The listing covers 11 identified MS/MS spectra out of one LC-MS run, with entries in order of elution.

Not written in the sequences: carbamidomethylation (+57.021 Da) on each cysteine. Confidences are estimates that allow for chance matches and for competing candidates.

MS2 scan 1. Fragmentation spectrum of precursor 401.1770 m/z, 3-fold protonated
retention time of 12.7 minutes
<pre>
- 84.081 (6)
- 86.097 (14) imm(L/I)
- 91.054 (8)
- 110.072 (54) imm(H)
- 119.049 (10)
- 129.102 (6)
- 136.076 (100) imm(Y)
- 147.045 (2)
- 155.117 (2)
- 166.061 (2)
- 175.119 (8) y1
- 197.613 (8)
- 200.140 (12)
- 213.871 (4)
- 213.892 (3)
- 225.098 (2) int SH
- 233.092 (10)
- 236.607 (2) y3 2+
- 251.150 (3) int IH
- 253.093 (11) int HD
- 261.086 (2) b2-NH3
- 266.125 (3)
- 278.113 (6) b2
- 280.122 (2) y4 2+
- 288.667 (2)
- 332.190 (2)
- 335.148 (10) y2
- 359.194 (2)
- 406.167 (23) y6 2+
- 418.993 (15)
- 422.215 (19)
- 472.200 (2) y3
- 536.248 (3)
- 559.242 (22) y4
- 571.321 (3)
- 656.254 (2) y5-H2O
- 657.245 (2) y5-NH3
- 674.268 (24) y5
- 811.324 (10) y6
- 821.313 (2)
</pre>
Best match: YNIHDSHCR
Chance of being right: 0.99
Not ruled out: none in contention
Modifications: only the fixed ones | Protein match: Chitin-binding type-2 domain-containing protein (DPMN_086255, A0A9D4BL03)

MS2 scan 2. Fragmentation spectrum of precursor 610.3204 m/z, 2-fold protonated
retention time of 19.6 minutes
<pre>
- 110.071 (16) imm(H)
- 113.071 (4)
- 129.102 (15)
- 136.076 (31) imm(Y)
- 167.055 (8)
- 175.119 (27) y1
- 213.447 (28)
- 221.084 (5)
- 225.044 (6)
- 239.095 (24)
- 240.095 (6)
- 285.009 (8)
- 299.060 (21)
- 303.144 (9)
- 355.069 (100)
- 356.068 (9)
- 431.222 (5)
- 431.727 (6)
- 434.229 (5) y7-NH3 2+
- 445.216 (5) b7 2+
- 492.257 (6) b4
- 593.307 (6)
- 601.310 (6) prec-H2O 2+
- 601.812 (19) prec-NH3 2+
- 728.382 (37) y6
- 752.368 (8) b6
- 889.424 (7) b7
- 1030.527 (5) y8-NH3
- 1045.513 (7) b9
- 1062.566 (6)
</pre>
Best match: ATYRPYHVGR
Chance of being right: 0.90
Not ruled out: none in contention
Modifications: none

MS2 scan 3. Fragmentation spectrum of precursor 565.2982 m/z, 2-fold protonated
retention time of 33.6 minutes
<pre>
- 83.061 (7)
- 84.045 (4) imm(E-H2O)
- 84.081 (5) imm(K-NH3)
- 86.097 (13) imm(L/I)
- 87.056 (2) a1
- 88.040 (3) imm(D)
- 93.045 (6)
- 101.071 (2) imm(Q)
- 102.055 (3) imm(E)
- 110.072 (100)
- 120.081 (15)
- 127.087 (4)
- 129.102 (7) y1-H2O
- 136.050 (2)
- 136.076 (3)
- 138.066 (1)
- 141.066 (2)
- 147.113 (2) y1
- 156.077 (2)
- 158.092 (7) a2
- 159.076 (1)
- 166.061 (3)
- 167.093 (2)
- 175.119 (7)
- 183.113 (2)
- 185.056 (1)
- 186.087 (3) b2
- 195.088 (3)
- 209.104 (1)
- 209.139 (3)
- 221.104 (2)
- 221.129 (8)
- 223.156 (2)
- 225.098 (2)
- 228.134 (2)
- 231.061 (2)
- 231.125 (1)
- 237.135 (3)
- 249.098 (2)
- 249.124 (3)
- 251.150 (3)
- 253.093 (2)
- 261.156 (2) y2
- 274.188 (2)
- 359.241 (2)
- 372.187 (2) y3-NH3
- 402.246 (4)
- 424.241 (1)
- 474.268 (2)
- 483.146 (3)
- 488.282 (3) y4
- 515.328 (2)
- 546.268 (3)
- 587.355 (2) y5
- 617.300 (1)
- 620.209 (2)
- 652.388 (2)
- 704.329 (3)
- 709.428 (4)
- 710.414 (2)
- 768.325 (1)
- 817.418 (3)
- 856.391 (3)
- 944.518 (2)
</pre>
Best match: NAEDIVVQNK
Chance of being right: 0.90
Not ruled out: none in contention
Modifications: none | Protein match: 5'-AMP-activated protein kinase subunit beta-1 (DPMN_093875, A0A9D4L4X5)

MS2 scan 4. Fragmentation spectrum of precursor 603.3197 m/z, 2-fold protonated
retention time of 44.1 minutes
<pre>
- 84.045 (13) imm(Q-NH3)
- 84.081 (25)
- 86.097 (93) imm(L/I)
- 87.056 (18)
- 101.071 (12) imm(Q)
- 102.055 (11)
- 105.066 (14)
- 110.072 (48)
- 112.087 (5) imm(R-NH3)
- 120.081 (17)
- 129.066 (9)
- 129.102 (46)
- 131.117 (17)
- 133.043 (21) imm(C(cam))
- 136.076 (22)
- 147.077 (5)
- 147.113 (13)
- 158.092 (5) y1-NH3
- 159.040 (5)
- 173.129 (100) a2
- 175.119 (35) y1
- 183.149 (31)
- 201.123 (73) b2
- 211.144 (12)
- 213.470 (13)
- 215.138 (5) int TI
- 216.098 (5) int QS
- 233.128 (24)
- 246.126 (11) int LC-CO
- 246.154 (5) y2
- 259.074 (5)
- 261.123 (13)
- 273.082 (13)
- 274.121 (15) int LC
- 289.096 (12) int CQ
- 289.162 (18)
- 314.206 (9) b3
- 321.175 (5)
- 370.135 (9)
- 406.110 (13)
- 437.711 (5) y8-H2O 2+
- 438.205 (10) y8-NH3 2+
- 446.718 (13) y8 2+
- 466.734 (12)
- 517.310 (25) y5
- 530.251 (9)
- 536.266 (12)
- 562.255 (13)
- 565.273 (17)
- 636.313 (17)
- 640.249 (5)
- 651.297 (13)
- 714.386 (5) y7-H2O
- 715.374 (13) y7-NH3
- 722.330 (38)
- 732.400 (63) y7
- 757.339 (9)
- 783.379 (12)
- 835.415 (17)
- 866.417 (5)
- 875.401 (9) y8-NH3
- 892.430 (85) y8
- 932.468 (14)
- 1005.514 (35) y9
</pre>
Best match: SLLCQSGTIAR
Chance of being right: 0.99
Not ruled out: none in contention
Modifications: only the fixed ones | Protein match: GST N-terminal domain-containing protein (DPMN_005030, A0A9D4MRC7)

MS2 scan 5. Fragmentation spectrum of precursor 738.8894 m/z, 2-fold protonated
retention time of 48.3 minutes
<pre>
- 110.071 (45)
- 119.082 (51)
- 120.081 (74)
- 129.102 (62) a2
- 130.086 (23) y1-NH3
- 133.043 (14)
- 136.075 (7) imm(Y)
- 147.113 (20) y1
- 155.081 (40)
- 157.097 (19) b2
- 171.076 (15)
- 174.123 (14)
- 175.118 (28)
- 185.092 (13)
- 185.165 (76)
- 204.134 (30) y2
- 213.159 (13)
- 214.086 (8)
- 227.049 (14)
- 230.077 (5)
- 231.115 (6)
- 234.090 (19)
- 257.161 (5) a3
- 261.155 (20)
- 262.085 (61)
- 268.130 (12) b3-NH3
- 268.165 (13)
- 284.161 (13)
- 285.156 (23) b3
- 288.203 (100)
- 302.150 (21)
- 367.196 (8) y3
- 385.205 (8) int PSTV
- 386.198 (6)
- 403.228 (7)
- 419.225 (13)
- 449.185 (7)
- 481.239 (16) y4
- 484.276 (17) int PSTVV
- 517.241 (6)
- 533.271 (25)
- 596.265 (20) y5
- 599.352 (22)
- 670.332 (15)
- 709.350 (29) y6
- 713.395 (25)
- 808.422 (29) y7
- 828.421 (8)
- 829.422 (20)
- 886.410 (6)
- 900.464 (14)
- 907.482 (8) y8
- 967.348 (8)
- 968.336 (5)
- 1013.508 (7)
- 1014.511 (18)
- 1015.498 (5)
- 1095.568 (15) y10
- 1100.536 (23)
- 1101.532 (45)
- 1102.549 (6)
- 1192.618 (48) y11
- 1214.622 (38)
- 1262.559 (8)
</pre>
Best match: VGQPSTVVIDNYGK
Chance of being right: 0.99
Not ruled out: none in contention
Modifications: none | Protein match: F5/8 type C domain-containing protein (DPMN_003957, A0A9D4MPW6)

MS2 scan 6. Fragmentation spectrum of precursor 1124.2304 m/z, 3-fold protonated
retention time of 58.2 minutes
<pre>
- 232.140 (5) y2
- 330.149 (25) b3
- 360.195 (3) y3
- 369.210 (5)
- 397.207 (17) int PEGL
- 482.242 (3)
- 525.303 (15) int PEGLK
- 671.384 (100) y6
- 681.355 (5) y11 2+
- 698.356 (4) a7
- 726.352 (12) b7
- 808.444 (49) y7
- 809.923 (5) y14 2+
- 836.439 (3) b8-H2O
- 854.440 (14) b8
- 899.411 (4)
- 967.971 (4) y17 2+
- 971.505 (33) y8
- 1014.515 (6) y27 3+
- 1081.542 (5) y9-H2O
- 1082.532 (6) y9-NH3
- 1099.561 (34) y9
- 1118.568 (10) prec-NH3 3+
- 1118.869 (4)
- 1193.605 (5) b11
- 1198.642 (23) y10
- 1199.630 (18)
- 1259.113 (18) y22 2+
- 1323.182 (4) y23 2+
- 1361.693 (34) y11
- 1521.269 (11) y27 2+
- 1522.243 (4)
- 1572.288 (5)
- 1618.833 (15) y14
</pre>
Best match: MPTPEGLKPEIKDNSDGSIYVQYHPTIQGR
Chance of being right: 0.90
Not ruled out: none in contention
Modifications: none | Protein match: Filamin-A (DPMN_032751, A0A9D4RKE0)

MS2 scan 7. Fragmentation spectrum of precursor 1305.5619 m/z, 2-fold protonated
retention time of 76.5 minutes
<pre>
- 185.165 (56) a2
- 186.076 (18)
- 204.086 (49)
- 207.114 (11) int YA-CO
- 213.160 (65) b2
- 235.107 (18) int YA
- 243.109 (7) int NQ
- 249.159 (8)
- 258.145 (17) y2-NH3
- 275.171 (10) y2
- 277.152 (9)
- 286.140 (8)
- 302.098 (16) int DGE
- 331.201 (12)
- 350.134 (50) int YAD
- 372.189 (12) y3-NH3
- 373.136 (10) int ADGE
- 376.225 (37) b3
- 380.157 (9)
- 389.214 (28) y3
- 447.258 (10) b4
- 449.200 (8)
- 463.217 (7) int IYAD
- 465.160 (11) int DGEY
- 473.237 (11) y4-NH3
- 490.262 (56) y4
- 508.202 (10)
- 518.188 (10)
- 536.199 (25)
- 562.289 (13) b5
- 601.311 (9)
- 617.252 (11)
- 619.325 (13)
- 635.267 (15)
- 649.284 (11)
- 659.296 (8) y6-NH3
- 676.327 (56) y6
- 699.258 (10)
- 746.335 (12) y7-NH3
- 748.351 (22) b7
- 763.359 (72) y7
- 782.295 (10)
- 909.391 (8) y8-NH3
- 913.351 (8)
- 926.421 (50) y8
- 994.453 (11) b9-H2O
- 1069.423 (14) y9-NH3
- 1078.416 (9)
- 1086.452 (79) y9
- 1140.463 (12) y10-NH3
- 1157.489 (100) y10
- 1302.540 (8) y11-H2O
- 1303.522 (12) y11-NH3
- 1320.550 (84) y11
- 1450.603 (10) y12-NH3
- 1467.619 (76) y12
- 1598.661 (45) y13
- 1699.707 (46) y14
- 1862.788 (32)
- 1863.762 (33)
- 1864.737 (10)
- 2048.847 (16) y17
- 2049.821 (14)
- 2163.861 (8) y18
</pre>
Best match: VIYADGEYTMFYACYSGETNQK
Chance of being right: 0.99
Not ruled out: none in contention
Modifications: only the fixed ones | Protein match: Uncharacterized protein (DPMN_145644, A0A9D4J1D9)

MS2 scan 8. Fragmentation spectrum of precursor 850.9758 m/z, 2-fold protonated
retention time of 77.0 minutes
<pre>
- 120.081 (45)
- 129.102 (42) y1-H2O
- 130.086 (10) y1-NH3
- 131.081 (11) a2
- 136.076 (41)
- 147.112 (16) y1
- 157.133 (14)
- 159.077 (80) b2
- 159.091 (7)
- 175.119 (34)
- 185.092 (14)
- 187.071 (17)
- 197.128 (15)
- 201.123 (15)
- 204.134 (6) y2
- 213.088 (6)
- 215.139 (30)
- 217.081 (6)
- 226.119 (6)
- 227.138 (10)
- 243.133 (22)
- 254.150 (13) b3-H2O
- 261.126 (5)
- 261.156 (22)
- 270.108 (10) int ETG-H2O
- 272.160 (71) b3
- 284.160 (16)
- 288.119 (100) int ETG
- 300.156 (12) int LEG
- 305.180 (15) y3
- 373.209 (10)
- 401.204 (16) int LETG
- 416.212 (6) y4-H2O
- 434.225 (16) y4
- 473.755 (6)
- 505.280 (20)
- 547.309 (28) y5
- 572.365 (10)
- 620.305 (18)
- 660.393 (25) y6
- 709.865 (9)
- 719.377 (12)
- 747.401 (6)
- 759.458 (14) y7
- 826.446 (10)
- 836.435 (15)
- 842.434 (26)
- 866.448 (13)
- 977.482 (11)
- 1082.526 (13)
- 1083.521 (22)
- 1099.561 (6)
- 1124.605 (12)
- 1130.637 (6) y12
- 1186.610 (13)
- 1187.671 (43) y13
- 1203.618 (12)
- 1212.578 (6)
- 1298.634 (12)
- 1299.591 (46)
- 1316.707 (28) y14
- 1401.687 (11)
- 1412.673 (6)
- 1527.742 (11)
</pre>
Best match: TGLLEGGGSAVVILETGK
Chance of being right: 0.99
Not ruled out: none in contention
Modifications: none | Protein match: Pyruvate kinase (DPMN_181123, A0A9D4I507)

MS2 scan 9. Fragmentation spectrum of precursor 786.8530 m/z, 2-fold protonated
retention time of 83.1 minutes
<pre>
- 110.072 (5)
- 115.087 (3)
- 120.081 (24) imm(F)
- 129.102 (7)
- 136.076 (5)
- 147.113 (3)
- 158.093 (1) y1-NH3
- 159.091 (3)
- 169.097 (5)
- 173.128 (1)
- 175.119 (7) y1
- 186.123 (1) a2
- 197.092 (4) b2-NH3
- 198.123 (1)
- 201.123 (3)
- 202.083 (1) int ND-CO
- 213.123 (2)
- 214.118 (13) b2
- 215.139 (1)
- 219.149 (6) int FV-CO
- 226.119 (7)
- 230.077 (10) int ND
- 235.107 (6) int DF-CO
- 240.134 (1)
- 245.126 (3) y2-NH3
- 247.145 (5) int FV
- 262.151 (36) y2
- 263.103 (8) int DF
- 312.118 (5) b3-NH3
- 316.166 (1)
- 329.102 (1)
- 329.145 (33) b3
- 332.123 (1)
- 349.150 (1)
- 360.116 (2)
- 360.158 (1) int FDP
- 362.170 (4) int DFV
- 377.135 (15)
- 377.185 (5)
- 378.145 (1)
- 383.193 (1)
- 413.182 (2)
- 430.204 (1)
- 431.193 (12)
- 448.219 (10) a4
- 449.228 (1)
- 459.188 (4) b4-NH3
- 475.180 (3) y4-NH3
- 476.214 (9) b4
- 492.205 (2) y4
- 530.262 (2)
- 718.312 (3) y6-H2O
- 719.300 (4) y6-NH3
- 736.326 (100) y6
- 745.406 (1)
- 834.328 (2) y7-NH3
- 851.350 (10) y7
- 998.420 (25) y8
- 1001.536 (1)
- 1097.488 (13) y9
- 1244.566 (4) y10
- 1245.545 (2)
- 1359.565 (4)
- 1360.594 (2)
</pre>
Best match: VNDFVFDPFDDSR
Chance of being right: 0.99
Not ruled out: none in contention
Modifications: none | Protein match: Coronin (DPMN_056137, A0A9D4CSN0)

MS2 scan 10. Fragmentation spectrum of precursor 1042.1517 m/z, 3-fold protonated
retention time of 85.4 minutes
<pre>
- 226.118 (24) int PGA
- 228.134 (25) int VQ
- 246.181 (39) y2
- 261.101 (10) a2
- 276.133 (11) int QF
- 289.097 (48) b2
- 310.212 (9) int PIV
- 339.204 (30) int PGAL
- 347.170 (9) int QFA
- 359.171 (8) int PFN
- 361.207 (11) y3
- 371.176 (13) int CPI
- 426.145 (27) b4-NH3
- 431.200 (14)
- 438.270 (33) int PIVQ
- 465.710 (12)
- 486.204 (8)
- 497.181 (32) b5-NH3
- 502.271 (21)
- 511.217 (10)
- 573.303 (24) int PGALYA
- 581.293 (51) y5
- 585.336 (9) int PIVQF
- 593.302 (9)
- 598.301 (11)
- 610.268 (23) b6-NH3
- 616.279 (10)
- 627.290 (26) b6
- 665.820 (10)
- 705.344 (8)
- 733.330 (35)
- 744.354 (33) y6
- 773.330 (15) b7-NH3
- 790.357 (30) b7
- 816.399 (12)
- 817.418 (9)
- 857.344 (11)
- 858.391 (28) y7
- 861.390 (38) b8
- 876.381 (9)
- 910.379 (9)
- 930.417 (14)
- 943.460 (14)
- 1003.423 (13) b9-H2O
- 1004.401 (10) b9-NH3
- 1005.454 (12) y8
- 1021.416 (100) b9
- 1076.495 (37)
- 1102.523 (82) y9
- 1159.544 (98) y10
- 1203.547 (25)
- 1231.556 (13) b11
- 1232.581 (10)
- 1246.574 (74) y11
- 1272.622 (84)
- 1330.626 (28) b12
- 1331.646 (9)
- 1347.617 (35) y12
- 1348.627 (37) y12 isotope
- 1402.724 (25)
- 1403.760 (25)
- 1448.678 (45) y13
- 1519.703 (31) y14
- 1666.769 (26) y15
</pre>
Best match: QCPGALYACPIVQFATTSGPFNYGYDVK
Chance of being right: 0.99
Not ruled out: none in contention
Modifications: only the fixed ones | Protein match: Metalloendopeptidase (DPMN_149958, A0A9D4FCS7)

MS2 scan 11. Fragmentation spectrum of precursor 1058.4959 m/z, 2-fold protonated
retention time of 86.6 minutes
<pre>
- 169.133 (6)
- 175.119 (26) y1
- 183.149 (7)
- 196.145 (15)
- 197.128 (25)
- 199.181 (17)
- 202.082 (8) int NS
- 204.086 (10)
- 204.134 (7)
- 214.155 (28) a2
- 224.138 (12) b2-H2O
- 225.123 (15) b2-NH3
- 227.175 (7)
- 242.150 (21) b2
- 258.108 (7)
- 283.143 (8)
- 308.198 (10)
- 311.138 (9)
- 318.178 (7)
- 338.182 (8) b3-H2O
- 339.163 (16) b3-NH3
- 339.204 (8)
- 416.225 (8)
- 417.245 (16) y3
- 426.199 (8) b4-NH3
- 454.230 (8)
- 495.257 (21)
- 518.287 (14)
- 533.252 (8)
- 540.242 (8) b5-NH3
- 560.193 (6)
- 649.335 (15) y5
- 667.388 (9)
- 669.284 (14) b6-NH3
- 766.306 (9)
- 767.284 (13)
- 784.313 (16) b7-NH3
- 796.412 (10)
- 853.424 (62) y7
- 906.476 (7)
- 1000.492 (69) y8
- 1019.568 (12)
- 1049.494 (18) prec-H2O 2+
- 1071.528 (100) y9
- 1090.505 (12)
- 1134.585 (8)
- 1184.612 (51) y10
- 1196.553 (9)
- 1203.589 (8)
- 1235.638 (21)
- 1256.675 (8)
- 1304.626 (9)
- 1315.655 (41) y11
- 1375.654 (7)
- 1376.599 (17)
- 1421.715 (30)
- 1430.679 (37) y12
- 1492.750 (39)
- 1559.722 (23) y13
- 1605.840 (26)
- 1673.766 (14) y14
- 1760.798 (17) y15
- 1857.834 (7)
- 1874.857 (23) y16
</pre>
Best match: QLNSNEDMLAFGFMTLER
Chance of being right: 0.99
Not ruled out: none in contention
Modifications: none | Protein match: Laminin G domain-containing protein (DPMN_186673, A0A9D4I9K3)
Probable co-eluting peptide: QLGNVIAWTDISGNVFGAVR (2+, m/z 1059.06): 906.48 y9; 1019.57 y10; 1134.59 y11; 1235.64 y12; 1421.72 y13; 1492.75 y14; 1605.84 y15

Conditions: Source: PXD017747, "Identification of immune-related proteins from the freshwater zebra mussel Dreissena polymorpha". The analysed material came from Dreissena polymorpha. The protein sample was treated with trypsin for digestion. Source instrument: Q Exactive HF.